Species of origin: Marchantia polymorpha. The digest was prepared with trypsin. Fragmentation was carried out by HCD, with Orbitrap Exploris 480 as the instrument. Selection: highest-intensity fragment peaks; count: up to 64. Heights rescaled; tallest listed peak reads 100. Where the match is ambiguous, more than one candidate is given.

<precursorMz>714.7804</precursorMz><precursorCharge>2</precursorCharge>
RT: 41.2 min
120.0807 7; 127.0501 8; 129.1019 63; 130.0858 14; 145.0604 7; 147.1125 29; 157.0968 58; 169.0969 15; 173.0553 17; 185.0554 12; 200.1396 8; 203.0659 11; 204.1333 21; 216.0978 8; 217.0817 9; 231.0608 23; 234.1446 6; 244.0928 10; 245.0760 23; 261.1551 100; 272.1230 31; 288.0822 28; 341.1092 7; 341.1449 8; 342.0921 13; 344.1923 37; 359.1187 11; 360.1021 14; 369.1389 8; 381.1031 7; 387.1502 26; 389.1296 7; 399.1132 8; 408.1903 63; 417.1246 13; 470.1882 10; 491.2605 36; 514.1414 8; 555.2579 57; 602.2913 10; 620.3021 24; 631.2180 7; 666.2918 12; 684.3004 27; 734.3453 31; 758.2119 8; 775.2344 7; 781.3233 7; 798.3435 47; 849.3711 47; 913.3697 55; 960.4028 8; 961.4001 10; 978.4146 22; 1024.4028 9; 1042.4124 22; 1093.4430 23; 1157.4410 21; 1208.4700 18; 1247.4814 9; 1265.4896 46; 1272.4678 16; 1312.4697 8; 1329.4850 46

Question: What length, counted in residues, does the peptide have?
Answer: Peptide length = 13 residues.

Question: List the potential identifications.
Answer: {"VGDDEDNEFM(ox)GGK": "99%"}

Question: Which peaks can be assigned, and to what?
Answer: y(3) (261.1551) | a(2) (129.1019) | y(4) (408.1903) | b(2) (157.0968) | y(5) (555.2579) | y(8) (913.3697) | y(7) (798.3435) | y(8)-CH4SO (849.3711) | y(12) (1329.4850) | y(12)-CH4SO (1265.4896) | y(4)-CH4SO (344.1923) | y(5)-CH4SO (491.2605) | b(3) (272.1230) | y(7)-CH4SO (734.3453) | y(1) (147.1125) | internal GDD (288.0822) | y(6) (684.3004) | b(4) (387.1502) | y(6)-CH4SO (620.3021) | y(10)-CH4SO (1093.4430) | internal DD (231.0608) | internal DE (245.0760) | y(9) (1042.4124) | y(9)-CH4SO (978.4146) | y(2) (204.1333) | y(10) (1157.4410) | y(11)-CH4SO (1208.4700) | internal GD (173.0553) | y(11) (1272.4678) | internal DDE (360.1021) | y(1)-NH3 (130.0858) | internal GDDE (417.1246) | internal DDE-H2O (342.0921) | y(6)-H2O (666.2918) | internal EDN (359.1187) | internal DD-CO (203.0659) | internal NE (244.0928) | internal DE-CO (217.0817) | y(9)-H2O (1024.4028) | y(12)-NH3 (1312.4697) | b(4)-H2O (369.1389) | internal NE-CO (216.0978) | y(7)-NH3 (781.3233) | immonium F (120.0807) | internal EDN-H2O (341.1092) | internal GD-CO (145.0604) | b(6) (631.2180)

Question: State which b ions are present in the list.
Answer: b2, b3, b4 and b6.

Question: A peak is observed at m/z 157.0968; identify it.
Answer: m/z 157.0968 represents b(2), namely the first 2 residues (VG), charge 1+.

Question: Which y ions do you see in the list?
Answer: y1, y2, y3, y4, y5, y6, y7, y8, y9, y10, y11 and y12.